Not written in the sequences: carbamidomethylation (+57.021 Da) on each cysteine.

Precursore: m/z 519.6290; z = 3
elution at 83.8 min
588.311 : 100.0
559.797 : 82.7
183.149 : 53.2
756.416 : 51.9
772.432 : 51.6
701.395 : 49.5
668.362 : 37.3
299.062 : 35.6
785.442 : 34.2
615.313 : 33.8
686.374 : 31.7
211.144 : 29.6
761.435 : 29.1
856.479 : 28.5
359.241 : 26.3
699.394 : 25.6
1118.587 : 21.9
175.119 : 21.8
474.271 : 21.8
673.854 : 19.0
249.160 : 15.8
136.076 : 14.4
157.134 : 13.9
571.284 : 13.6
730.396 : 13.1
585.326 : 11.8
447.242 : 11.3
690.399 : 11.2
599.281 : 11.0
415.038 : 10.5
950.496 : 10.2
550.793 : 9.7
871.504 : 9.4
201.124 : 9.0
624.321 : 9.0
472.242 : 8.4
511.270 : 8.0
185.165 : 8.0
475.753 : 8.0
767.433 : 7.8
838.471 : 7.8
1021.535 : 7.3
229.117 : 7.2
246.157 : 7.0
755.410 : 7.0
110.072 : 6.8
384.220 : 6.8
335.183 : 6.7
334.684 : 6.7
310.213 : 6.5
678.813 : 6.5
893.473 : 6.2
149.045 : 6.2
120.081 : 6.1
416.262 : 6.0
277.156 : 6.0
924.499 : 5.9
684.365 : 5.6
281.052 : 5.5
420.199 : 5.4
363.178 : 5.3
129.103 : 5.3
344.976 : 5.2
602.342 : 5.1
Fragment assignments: 175.12 (y1), 201.12 (TV internal), 229.12 (LD internal), 246.16 (y2), 334.68 (b6-H2O++), 359.24 (y3), 384.22 (b7-H2O++), 472.24 (b4), 474.27 (y4), 571.28 (y5-NH3), 585.33 (b5), 588.31 (y5), 668.36 (b6-H2O), 684.37 (y6-NH3), 686.37 (b6), 701.40 (y6), 755.41 (y7-NH3), 767.43 (b7-H2O), 772.43 (y7), 785.44 (b7), 838.47 (b8-H2O), 856.48 (b8), 871.50 (y8)
Top candidate: KLDDLTVAINDLAR (0.99)
PTMs: none
Elemental formula: C67H117N19O23
Calculated mass: 1555.8570 Da
Intensity explained: 44%
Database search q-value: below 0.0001
Protein's organism: Neomoorella thermoacetica

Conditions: Material from Moorella thermoacetica ATCC 39073 was analysed. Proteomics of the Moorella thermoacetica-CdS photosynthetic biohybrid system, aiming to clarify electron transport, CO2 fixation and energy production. The sample: strain: ATCC 39073. The protein sample was treated with trypsin for digestion. Acquisition: HCD on Orbitrap Fusion Lumos.